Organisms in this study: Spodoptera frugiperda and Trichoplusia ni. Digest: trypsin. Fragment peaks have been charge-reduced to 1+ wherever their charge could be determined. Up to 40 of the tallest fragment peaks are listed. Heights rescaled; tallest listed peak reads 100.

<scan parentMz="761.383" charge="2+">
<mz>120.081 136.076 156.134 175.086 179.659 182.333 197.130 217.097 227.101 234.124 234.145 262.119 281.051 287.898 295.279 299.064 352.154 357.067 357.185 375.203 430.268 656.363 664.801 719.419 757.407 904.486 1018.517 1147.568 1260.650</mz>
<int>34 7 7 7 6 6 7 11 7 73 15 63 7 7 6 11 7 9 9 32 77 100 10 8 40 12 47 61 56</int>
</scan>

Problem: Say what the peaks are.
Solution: 234.15 = y2; 430.27 = y4; 656.36 = y6; 757.41 = y7; 904.49 = y8; 1018.52 = y9; 1147.57 = y10; 1260.65 = y11; 262.12 = b2; 375.20 = b3; 234.12 = a2; 197.13 = internal PV; 120.08 = immonium F

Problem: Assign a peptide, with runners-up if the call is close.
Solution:
1) NFLENFTPEPVSK (99%)

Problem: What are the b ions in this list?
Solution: b2 and b3.

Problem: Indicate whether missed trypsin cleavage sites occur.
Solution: The peptide contains none.

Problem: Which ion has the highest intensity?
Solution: m/z 656.363 is assigned as y6, that is, the last 6 residues (PEPVSK), charge 1+.

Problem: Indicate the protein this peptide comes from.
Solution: Uncharacterized protein LOC113508667 (LOC113508667, A0A7E5X2W0, Trichoplusia ni), residues 194 to 206.